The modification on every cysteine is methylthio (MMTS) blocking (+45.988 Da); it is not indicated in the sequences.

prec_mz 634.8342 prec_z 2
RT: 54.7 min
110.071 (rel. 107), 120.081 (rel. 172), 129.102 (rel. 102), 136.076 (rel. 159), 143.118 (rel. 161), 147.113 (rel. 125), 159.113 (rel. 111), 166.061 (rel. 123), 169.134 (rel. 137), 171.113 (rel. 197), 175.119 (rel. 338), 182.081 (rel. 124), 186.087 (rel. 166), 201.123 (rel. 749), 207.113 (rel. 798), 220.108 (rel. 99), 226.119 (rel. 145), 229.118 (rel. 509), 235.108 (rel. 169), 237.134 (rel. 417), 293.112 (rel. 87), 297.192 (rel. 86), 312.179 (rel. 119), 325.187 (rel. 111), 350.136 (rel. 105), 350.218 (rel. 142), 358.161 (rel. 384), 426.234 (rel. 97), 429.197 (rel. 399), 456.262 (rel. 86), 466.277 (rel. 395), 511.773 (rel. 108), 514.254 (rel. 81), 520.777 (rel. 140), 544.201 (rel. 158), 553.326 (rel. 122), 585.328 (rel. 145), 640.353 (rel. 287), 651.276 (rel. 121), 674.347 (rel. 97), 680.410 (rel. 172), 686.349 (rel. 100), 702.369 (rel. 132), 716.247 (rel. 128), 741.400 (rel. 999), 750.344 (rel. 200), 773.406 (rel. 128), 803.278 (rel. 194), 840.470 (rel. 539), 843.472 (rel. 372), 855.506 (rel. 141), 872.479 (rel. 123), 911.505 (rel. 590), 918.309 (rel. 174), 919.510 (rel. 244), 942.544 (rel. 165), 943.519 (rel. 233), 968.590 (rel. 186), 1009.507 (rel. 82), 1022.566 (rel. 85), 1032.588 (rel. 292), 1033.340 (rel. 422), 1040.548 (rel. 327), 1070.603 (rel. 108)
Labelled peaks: 175.119 = y1 +R, 312.179 = y2 +H, 640.353 = y5 +SQL, 741.400 = y6 +T, 840.470 = y7 +V, 911.505 = y8 +A, 1040.548 = y9 +E, 520.777 = y9++, 229.118 = b2 +DL, 358.161 = b3 +E, 429.197 = b4 +A, 511.773 = y9-H2O++, 201.123 = a2, 143.118 = internal AV-CO, 171.113 = internal AV, 110.071 = immonium H
Peptide: DLEAVTSQLHR
Confidence in the match: almost certain, 99%
Also possible: none
Formula: C53H89N17O19 | Precursor error: +1.4 ppm | Intensity explained: 42% | Backbone bonds with an ion: 7 of 10 | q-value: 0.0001 | From protein: Coiled-coil domain-containing protein 167 (Ccdc167, A0ABK0M027) | Position in protein: 28-38 | Measured neutral mass: 1267.654 Da
Likely also present: TPQVYTIPPPR, charge 2, m/z 634.86; its peaks: 426.234 = b4, 466.277 = y4, 680.410 = y6, 843.472 = y7, 942.544 = y8, 1070.603 = y9

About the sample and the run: Species: Rattus norvegicus. Sample details: strain: BXH6 recombinant inbred; material: liver; genotype: Tuft1 nonsense mutant. The enzyme used for digestion was trypsin. The instrument was Orbitrap Exploris 480, and the fragmentation method was HCD.